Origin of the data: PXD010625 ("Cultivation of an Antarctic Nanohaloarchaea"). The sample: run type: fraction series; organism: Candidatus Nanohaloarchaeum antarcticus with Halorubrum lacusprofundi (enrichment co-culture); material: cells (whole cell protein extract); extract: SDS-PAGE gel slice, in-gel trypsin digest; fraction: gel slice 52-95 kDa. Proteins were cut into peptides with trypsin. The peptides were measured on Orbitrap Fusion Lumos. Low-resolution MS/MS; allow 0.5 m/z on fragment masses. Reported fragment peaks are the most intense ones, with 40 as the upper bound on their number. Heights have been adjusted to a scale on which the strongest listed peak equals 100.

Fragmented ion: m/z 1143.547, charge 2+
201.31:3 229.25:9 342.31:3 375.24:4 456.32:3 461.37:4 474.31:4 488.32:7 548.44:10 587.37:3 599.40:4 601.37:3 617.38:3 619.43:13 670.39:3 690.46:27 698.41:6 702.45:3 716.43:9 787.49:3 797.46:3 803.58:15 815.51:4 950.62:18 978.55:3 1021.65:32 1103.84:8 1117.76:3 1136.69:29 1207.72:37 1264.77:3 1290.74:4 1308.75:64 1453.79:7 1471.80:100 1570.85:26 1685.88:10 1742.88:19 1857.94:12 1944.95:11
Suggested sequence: VELSDGDVYTADAFIAASGASAR
Assignment confidence: 0.99
Also possible: none found
Modifications: none
Elemental formula: C98H152N26O37
Monoisotopic mass: 2285.0812 Da
Intensity explained: 90%
Bond coverage: 17 of 22
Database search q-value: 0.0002
Peak labels: y15 = 1471.80; y14 = 1308.75; y13 = 1207.72; y11 = 1021.65; y12 = 1136.69; y8 = 690.46; y16 = 1570.85; y18 = 1742.88; y10 = 950.62; y9 = 803.58; y7 = 619.43; y19 = 1857.94; y20 = 1944.95; y17 = 1685.88; y6 = 548.44; b7 = 716.43; b2 = 229.25; y15-H2O = 1453.79; b7-H2O = 698.41; y5 = 461.37; b8 = 815.51; y14-H2O = 1290.74; b8-H2O = 797.46; b3 = 342.31; b9 = 978.55; a8 = 787.49; a2 = 201.31